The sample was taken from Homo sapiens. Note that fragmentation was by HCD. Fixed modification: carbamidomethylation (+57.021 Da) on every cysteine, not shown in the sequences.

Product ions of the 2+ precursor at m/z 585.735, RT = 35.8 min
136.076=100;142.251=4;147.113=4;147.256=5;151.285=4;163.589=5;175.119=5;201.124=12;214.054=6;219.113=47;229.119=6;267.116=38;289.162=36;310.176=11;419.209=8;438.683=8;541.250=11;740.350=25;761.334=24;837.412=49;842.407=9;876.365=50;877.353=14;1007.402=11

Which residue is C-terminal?
Arginine (R).

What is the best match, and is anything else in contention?
YMDGYHN[Deamidated]NR, 98%

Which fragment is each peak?
175.119 y1, 289.162 y2, 541.250 y4, 761.334 y6, 876.365 y7, 438.683 y7^2+, 1007.402 y8, 267.116 a2, 136.076 imm(Y)

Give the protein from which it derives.
Noelin (OLFM1, Q99784), residues 264 to 272.

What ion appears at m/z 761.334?
What appears at m/z 761.334 is y6, namely the last 6 residues (GYHNNR), charge 1+.